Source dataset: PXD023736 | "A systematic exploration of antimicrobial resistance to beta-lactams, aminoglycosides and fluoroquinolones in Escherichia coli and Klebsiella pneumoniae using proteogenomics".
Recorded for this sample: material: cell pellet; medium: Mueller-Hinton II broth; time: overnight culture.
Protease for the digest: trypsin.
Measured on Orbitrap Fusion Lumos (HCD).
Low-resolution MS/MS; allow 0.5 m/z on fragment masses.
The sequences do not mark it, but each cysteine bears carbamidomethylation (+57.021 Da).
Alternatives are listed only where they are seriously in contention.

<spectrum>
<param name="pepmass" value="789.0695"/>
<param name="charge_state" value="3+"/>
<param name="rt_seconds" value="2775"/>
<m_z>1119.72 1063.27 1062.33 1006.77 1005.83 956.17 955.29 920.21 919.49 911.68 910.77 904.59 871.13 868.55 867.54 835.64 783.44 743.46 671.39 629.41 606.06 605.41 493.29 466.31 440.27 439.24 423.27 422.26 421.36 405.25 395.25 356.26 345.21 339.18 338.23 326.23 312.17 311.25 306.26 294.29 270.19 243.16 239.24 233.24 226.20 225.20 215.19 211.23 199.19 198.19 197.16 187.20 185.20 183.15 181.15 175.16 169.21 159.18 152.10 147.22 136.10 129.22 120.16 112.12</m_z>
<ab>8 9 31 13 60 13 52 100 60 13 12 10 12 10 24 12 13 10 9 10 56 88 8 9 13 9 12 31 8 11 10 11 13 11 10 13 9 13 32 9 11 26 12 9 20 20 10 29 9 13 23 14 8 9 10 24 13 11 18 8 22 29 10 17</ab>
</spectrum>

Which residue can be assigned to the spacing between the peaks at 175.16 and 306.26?
For a gap of 131.10, the match is methionine (M), with residue mass 131.04.

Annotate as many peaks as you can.
imm W = 159.18 | y1 = 175.16 | a2 = 215.19 | b2-H2O = 225.20 | b2 = 243.16 | y2 = 306.26 | b3-H2O = 338.23 | b3-NH3 = 339.18 | b3 = 356.26 | b4-H2O = 439.24 | b4-NH3 = 440.27 | y9++ = 605.41 | y5 = 671.39 | precursor-H2O+++ = 783.44 | y13++ = 835.64 | y7 = 867.54 | y7 M+1 = 868.55 | y14++ = 871.13 | y15++ = 919.49 | y16++ = 955.29 | y17++ = 1005.83 | y18++ = 1062.33

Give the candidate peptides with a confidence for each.
QNLTAPATMIDWRPVVHEMR (prob. 99%)